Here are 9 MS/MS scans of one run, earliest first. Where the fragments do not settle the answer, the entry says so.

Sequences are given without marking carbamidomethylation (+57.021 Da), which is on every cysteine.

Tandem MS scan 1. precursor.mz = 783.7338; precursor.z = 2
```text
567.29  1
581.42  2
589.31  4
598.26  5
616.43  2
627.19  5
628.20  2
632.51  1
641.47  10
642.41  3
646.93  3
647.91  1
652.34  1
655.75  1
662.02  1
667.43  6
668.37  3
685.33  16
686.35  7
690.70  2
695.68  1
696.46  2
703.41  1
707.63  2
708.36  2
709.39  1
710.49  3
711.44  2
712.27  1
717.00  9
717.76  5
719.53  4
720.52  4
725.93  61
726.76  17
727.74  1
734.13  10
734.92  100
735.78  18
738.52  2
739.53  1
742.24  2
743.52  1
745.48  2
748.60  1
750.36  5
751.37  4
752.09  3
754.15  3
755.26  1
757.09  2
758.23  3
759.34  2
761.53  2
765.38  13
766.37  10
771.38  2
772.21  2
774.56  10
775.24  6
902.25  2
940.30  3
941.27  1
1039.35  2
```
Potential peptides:
#1 WSS[Phospho]SHCDCCCK | 50%
#2 WSSS[Phospho]HCDCCCK | 40%
#3 WS[Phospho]SSHCDCCCK | 5%
The fragments leave the site open.
Protein's organism: Mus musculus
Assigned peaks (best match): 734.92: parent-H3PO4++ | 774.56: parent-H2O++ | 627.19: y4 | 940.30: b7 | 902.25: y6 | 1039.35: y7 | 628.20: y4 13C | 941.27: b7 13C

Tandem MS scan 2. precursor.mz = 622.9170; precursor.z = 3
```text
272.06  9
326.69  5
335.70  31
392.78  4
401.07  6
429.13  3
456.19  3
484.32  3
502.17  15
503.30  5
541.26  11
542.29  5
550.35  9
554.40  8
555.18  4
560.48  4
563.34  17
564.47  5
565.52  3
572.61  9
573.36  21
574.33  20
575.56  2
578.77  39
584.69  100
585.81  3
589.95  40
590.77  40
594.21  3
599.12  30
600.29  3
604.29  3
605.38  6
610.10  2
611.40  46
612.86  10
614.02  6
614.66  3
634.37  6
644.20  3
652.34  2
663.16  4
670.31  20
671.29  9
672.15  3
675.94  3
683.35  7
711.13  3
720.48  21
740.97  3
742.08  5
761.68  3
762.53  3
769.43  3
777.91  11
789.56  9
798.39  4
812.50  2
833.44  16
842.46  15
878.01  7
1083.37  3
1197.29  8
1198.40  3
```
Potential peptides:
#1 DKDS[Phospho]SEPDENPATEPR | 65%
#2 DKDSS[Phospho]EPDENPATEPR | 35%
The fragments leave the site open.
Protein's organism: Mus musculus
Assigned peaks (best match): 584.69: y15+++ | 589.95: parent-H3PO4+++ | 335.70: y6++ | 599.12: b10++ | 573.36: y5 | 670.31: y6 | 563.34: y10++ | 502.17: y4 | 272.06: y2 | 550.35: b10-H3PO4++ | 1197.29: b10 | 683.35: b12++ | 634.37: b12-H3PO4++ | 401.07: y3 | 742.08: b6 | 503.30: y4 13C | 644.20: b6-H3PO4 | 1198.40: b10 13C | 1083.37: b9 | 429.13: b8-H3PO4++ | 652.34: y6-H2O

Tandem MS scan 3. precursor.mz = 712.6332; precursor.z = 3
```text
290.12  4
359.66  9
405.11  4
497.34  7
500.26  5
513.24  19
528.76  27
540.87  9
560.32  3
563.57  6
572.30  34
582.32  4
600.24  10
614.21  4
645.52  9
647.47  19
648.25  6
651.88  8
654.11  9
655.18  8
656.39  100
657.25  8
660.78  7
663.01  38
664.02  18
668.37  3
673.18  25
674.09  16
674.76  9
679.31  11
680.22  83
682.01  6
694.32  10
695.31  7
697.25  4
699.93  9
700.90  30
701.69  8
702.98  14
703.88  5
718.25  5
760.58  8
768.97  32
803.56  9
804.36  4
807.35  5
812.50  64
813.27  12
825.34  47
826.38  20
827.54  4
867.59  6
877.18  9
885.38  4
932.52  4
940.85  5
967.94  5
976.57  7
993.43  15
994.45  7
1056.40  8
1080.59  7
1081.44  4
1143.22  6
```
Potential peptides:
#1 LAAGAESPQPASGNS[Phospho]PSEDDR | 99%
Molecular formula: C82H131N26O39P
Calculated monoisotopic mass: 2134.8804 Da
Protein's organism: Mus musculus
Assigned peaks: 656.39: y12++ | 680.22: parent-H3PO4+++ | 812.50: y15++ | 825.34: b9 | 572.30: y10++ | 768.97: y14++ | 700.90: b15-H2O++ | 528.76: y9++ | 826.38: b9 13C | 513.24: b6 | 993.43: b11 | 679.31: b8-H2O | 600.24: b7 | 359.66: y6++ | 540.87: b12++ | 877.18: y16++ | 1056.40: y9 | 497.34: b11++ | 660.78: b15-H3PO4++ | 994.45: b11 13C | 1080.59: b12 | 1143.22: y10 | 718.25: y6 | 940.85: y18++ | 500.26: y8++ | 807.35: b9-H2O | 405.11: y3 | 885.38: y7 | 582.32: b7-H2O | 1081.44: b12 13C | 697.25: b8 | 290.12: y2 | 560.32: b13-H2O++

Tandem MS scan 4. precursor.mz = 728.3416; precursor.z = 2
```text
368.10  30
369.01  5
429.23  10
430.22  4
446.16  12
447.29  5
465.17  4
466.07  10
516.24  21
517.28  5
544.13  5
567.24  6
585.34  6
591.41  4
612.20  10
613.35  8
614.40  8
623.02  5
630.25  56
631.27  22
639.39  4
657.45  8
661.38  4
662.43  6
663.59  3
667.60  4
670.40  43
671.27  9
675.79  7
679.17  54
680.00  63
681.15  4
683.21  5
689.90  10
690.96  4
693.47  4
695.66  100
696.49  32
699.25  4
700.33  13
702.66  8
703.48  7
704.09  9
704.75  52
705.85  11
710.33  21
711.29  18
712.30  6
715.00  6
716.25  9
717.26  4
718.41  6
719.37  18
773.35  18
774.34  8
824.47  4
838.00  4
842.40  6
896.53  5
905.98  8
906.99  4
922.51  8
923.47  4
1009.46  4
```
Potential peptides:
#1 VESTS[Phospho]VGSISPGGAK | 55%
#2 VES[Phospho]TSVGSISPGGAK | 15%
#3 VEST[Phospho]SVGSISPGGAK | 15%
The fragments leave the site open.
Protein's organism: Mus musculus
Assigned peaks (best match): 630.25: y14-H3PO4++ | 679.17: parent-H3PO4++ | 516.24: y6 | 773.35: y9 | 719.37: parent-H2O++ | 612.20: y7-NH3 | 429.23: y5 | 716.25: y8 | 774.34: y9 13C | 842.40: b9-H3PO4 | 585.34: b6-H3PO4 | 517.28: y6 13C | 683.21: b6 | 1009.46: b10-H2O | 717.26: y8 13C | 430.22: y5 13C

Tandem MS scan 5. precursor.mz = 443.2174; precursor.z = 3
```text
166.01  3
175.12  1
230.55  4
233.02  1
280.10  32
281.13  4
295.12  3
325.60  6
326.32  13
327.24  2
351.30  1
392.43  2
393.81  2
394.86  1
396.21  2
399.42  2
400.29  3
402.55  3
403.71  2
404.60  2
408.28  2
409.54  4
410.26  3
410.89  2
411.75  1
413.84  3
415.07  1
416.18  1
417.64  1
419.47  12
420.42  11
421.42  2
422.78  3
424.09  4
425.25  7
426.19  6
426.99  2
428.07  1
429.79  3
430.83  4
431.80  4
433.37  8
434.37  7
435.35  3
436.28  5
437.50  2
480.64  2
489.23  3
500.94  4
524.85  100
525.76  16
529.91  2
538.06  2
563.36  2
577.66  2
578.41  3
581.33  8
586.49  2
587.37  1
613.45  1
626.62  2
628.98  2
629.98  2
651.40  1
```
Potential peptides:
#1 LDGS[Phospho]SKISERR | 50%
#2 LDGSS[Phospho]KISERR | 30%
#3 LDGSSKIS[Phospho]ERR | 10%
The fragments leave the site open.
Protein's organism: Mus musculus
Assigned peaks (best match): no assignments

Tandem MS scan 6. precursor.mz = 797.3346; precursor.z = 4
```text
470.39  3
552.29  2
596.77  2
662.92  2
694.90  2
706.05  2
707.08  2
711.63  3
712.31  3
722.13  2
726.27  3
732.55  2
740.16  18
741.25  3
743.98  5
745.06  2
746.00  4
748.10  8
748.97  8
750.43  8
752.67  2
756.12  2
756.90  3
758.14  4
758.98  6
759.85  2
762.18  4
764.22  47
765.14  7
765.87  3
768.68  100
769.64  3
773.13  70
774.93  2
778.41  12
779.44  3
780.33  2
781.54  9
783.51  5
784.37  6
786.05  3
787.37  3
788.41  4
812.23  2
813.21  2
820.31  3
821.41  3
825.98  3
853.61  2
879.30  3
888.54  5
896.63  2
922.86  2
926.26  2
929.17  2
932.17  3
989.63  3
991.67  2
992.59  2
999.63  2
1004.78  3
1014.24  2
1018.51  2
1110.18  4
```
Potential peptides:
#1 KYSDVEVPASVTGHSFASDGDS[Phospho]GTCS[Phospho]PLR | 30%
#2 KYSDVEVPASVTGHSFAS[Phospho]DGDSGTCS[Phospho]PLR | 25%
#3 KYSDVEVPAS[Phospho]VTGHSFASDGDSGTCS[Phospho]PLR | 20%
#4 KYSDVEVPASVTGHS[Phospho]FASDGDSGTCS[Phospho]PLR | 5%
#5 another sequence or form | 20%
The fragments leave the site open.
Assigned peaks (best match): 773.13: parent-H3PO4++++ | 888.54: b17++ | 1110.18: b22-H3PO4++ | 821.41: b7 | 712.31: y5 | 552.29: y4 | 813.21: y6

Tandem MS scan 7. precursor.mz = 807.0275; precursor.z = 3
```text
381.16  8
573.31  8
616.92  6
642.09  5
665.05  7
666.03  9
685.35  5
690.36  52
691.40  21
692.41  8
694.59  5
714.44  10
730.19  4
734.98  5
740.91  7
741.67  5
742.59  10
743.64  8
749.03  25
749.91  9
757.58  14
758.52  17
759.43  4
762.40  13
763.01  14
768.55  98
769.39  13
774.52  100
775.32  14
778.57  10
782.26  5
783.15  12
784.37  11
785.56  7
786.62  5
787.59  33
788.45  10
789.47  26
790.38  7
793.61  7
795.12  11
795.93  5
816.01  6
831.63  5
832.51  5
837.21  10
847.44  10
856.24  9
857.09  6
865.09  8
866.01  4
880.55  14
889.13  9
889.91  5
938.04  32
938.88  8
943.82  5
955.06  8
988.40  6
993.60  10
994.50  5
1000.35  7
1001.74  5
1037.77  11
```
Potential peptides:
#1 ESEAQDSVSRGS[Phospho]DDSVPVISFK | 45%
#2 ESEAQDSVSRGSDDS[Phospho]VPVISFK | 30%
#3 ESEAQDSVS[Phospho]RGSDDSVPVISFK | 20%
The fragments leave the site open.
Protein's organism: Mus musculus
Assigned peaks (best match): 774.52: parent-H3PO4+++ | 690.36: y6 | 787.59: y14++ | 938.04: y17++ | 789.47: y7 | 691.40: y6 13C | 880.55: y16++ | 1037.77: y19++ | 837.21: y15++ | 889.13: y17-H3PO4++ | 666.03: y12++ or b13-H3PO4++ | 865.09: b17-H3PO4++ or b16++ | 381.16: y3 | 790.38: y7 13C | 616.92: y12-H3PO4++ | 831.63: y16-H3PO4++

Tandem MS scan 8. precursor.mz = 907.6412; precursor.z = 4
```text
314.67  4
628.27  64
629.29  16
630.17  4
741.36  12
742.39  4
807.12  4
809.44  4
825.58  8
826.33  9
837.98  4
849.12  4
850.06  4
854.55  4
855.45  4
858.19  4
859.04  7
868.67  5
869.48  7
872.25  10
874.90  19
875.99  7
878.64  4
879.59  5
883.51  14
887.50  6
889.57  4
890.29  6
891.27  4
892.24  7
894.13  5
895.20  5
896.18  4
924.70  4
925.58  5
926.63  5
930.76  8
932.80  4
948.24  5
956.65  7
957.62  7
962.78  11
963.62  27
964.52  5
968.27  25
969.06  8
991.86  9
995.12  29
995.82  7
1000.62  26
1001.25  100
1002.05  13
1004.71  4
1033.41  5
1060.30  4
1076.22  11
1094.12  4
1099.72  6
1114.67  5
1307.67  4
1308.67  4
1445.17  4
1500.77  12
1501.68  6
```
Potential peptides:
#1 RCKS[Phospho]DELQQQQGEEDGAGMEDAACLLPGADLR | 90%
Molecular formula: C141H232N45O59PS3
Calculated monoisotopic mass: 3626.5437 Da
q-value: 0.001
Protein's organism: Mus musculus
Assigned peaks: 628.27: y6 | 968.27: b26-H3PO4+++ | 883.51: parent-H3PO4++++ | 1500.77: b26++ | 741.36: y7 | 1076.22: b29+++ | 872.25: b23+++ | 859.04: y17++ | 1114.67: b19++ | 854.55: y8 | 1307.67: b23++ | 742.39: y7 13C

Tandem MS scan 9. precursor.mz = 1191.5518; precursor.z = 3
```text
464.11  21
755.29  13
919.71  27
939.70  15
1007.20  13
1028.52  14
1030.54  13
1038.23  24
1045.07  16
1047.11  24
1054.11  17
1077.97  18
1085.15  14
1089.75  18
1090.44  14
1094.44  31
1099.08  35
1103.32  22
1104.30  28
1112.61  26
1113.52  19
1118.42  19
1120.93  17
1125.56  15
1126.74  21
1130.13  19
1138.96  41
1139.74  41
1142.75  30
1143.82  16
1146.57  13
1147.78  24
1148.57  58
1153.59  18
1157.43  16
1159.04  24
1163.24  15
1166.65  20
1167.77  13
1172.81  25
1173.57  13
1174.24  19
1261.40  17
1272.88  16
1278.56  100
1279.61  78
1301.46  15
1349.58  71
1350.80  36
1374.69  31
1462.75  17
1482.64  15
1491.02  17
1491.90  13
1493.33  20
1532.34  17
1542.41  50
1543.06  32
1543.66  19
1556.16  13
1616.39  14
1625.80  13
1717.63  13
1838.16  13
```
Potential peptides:
#1 ENVFPGSTTRTFCGT[Phospho]PDYIAPEIIAYQPYGK | 60%
#2 ENVFPGS[Phospho]TTRTFCGTPDYIAPEIIAYQPYGK | 15%
#3 ENVFPGSTTRT[Phospho]FCGTPDYIAPEIIAYQPYGK | 5%
#4 ENVFPGSTT[Phospho]RTFCGTPDYIAPEIIAYQPYGK | 5%
The fragments leave the site open.
Protein's organism: Mus musculus
Assigned peaks (best match): 1278.56: y11 | 1279.61: y11 13C | 1349.58: y12 | 1542.41: y27++ | 1138.96: b20-H2O++ | 1099.08: b20-H3PO4++ | 919.71: y16++ | 1112.61: b19++ | 1038.23: y18++ | 1159.04: parent-H3PO4+++ | 1147.78: b20++ or b21-H3PO4++ | 1103.32: b19-H2O++ | 464.11: y4 | 1493.33: y27-H3PO4++ or y26++ | 1118.42: y19++ | 1462.75: y13 | 1491.02: b26++ | 1261.40: b22++ or y11-NH3 | 1028.52: y27+++ | 1717.63: b15-H2O | 755.29: y6 | 1625.80: y14 | 1007.20: b18-H3PO4++

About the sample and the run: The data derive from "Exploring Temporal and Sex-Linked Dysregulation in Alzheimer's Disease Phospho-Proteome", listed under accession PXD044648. Material from Mus musculus was analysed. The sample: material: hippocampus; time: 9 months of age; extract: TiO2-enriched phosphopeptides. Enzymatic digestion was performed using trypsin. Instrument used: LTQ Orbitrap Elite. Fragmentation used: CID. Fragment m/z values are accurate only to about 0.5.